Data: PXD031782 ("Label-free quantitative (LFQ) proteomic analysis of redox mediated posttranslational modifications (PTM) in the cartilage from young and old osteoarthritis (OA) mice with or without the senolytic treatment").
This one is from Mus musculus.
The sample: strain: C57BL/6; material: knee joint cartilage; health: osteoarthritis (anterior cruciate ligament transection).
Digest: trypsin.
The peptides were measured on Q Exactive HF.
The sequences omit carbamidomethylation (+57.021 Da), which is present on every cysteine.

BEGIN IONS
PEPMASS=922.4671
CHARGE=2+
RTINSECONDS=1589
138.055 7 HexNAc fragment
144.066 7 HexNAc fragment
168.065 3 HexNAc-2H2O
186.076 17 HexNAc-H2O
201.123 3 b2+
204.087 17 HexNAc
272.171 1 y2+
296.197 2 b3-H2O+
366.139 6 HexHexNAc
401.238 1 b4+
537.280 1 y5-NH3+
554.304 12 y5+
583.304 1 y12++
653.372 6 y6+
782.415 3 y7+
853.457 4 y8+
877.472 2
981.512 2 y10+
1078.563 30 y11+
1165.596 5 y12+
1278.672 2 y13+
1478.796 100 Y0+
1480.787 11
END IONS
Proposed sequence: VTISPGAAEVPGQPR plus O-linked sugar of composition HexNAc1Hex1 (+365.132 Da), site not determined, probability 90%
Measured neutral mass: 1842.920 Da